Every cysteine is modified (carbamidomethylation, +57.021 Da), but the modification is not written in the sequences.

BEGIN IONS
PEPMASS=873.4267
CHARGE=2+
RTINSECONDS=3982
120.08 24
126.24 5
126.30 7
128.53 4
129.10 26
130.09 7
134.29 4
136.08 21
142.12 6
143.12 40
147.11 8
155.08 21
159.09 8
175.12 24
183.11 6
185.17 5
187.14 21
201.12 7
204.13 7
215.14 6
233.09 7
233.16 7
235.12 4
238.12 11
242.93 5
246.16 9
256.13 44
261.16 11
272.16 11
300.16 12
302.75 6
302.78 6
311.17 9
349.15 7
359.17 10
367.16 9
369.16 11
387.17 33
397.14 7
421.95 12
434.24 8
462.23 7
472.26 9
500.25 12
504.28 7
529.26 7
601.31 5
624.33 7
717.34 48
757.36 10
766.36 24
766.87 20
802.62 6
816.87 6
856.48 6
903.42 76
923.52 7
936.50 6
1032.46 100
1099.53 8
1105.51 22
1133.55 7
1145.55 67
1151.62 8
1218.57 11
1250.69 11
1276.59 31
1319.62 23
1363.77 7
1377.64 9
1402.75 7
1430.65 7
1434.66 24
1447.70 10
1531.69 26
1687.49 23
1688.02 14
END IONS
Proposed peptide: LTPGTMIEWGNNWAR
Certainty: secure, 99%
Mods: none
Calculated mass: 1744.8355 Da
Precursor error: +1.9 ppm
Explained intensity: 51%
Bonds covered: 11 of 14
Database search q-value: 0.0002
Peak annotations: 175.12: y1 | 246.16: y2 | 717.34: y6 | 903.42: y7 | 1032.46: y8 | 1145.55: y9 | 1276.59: y10 | 1377.64: y11 | 1434.66: y12 | 766.36: y13^2 | 816.87: y14^2 | 215.14: b2 | 601.31: b6 | 757.36: y13-H2O^2 | 187.14: a2 | 155.08: internal-PG | 233.09: internal-TM | 238.12: internal-TPG-H2O | 256.13: internal-TPG | 387.17: internal-PGTM | 500.25: internal-PGTMI | 159.09: imm W

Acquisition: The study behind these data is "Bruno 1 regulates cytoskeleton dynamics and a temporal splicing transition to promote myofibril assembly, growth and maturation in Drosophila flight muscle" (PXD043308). The specimen is from Drosophila melanogaster. Experimental condition: material: flight muscle. The digest was prepared with trypsin. Peptides were fragmented with HCD and the spectra were recorded on Q Exactive HF.